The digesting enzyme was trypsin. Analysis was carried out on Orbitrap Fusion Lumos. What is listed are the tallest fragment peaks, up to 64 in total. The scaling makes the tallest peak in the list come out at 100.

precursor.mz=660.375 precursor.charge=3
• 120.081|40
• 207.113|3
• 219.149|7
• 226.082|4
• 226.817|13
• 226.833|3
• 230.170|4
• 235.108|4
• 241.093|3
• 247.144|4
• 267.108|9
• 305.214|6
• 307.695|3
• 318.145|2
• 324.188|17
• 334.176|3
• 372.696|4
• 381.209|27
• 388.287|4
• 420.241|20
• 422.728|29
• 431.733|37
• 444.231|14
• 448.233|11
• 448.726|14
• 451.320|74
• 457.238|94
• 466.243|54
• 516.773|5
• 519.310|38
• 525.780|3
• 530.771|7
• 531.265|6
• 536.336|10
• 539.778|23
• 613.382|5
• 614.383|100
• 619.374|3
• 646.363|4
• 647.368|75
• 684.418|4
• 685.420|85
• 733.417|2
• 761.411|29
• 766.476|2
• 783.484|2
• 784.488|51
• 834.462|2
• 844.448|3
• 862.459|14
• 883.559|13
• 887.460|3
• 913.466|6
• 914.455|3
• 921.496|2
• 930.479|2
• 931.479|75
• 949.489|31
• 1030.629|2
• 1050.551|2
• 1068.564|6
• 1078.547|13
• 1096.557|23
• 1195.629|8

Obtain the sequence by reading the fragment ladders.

Neutral precursor mass: 1978.103 Da, from m/z 660.375 at charge 3+.

With water plus a proton (19.018) as the starting point, the y ladder from the C-terminus reads:
y1 451.320: +432.302 = K(+304.21)
y2 614.383: +163.063 = Y
y3 685.420: +71.037 = A
y4 784.488: +99.068 = V
y5 883.559: +99.071 = V
y6 1030.629: +147.070 = F
Beyond the last y ion, up to the whole peptide (MH+): 948.48 = an open gap

b series from the N-terminal end, starting value H+ (1.007):
b1 420.241: +419.234 = D with the terminal +304.21
b2 519.310: +99.069 = V
b3 647.368: +128.058 = Q
b4 761.411: +114.043 = N
b5 862.459: +101.048 = T
b6 949.489: +87.030 = S
b7 1096.557: +147.068 = F
b8 1195.629: +99.072 = V

[+304.2071]-DVQNTSFVVAYK[+304.2071] matches; calculated mass 1978.102 Da.

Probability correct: 0.99
Annotated peaks: imm F at 120.081, internal SF-CO at 207.113, internal FV-CO at 219.149, internal SF at 235.108, internal FV at 247.144, whole tag at 305.214, y2 2+ at 307.695, internal SFV at 334.176, b1 at 420.241, y1 at 451.320, b2 at 519.310, y2 at 614.383, a3 at 619.374, b3 at 647.368, y3 at 685.420, a4 at 733.417, b4 at 761.411, y4-H2O at 766.476, y4 at 784.488, a5 at 834.462, b5-H2O at 844.448, b5 at 862.459, y5 at 883.559, a6 at 921.496, b6-H2O at 931.479, b6 at 949.489, y6 at 1030.629, a7 at 1068.564, b7-H2O at 1078.547, b7 at 1096.557, b8 at 1195.629